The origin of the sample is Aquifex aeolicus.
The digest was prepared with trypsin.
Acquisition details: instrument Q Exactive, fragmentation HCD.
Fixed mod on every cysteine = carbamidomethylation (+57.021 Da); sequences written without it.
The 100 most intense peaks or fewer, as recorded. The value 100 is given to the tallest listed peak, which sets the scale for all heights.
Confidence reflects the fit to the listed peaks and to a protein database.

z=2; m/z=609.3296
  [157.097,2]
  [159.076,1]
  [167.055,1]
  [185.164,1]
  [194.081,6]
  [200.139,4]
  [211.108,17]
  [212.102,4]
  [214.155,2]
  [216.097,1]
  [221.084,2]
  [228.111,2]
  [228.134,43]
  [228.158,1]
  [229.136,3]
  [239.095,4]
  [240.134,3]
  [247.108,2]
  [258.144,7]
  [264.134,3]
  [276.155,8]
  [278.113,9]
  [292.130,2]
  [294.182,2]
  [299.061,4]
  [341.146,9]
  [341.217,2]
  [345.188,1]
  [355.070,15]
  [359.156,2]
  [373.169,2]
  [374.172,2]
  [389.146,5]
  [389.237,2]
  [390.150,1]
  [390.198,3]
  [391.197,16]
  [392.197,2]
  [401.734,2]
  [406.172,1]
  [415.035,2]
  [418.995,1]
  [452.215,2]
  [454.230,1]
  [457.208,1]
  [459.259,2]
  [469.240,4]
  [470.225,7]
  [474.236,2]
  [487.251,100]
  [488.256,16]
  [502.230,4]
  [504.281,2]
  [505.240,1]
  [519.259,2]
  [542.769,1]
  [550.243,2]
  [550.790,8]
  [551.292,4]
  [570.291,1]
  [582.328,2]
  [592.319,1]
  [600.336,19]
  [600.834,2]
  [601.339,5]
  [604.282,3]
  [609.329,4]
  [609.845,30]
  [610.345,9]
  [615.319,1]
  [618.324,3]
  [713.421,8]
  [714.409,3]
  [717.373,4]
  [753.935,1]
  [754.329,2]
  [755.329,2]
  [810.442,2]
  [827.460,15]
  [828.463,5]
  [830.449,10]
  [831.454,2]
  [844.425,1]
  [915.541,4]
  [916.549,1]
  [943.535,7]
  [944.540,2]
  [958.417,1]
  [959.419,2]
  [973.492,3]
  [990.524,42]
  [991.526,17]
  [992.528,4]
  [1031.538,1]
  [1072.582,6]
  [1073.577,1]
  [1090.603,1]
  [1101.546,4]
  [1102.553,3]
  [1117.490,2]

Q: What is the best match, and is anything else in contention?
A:
1. VQYNLLPNEK (0.99)

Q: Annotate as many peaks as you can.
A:
- 276.155: y2
- 390.198: y3
- 487.251: y4
- 600.336: y5
- 713.421: y6
- 827.460: y7
- 990.524: y8
- 228.134: b2
- 391.197: b3
- 505.240: b4
- 618.324: b5
- 258.144: y2-H2O
- 373.169: y3-NH3
- 469.240: y4-H2O
- 470.225: y4-NH3
- 582.328: y5-H2O
- 973.492: y8-NH3
- 550.790: y9-H2O^2
- 211.108: b2-NH3
- 810.442: b7-H2O
- 200.139: a2
- 609.329: p^2
- 212.102: internal PN
- 264.134: internal QY-CO
- 278.113: internal YN
- 292.130: internal QY
- 341.146: internal PNE
- 341.217: internal NLL
- 406.172: internal QYN
- 454.230: internal LPNE
- 504.281: internal YNLL
- 519.259: internal QYNL
- 229.136: b2 isotope
- 392.197: b3 isotope
- 488.256: y4 isotope
- 551.292: y9-H2O^2 isotope
- 601.339: y5 isotope
- 828.463: y7 isotope
- 991.526: y8 isotope
- 992.528: y8 2nd isotope